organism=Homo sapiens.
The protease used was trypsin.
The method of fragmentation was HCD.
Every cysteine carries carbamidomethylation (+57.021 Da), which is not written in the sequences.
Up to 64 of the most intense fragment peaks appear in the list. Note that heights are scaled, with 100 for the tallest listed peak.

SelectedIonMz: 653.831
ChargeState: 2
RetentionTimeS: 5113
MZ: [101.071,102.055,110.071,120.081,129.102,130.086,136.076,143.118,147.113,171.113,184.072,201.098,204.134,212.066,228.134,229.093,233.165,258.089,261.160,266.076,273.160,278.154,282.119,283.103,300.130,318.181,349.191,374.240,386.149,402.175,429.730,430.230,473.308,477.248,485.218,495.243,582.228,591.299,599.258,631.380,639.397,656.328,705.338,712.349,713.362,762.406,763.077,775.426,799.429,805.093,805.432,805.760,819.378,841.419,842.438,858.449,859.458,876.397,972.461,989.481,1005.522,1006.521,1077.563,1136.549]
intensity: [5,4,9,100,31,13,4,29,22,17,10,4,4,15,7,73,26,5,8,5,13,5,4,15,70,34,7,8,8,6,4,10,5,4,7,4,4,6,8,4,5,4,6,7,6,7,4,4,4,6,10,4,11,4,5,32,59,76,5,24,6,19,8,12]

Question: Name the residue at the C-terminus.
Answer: Lysine [K].

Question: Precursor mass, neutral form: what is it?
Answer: Result 1305.647 Da; calc: (m/z − 1.00728) × 2.

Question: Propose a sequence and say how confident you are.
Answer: GIFLGNNNQAMK
Reliability: 99%

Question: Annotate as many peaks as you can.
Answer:
120.08 → imm. F
876.40 → y8
318.18 → b3
129.10 → y1-H2O
143.12 → a2
989.48 → y9
147.11 → y1
171.11 → b2
130.09 → y1-NH3
1136.55 → y10
819.38 → y7
349.19 → y3
705.34 → y6
278.15 → y2
101.07 → imm. Q
972.46 → y9-NH3
477.25 → y4
495.24 → y9++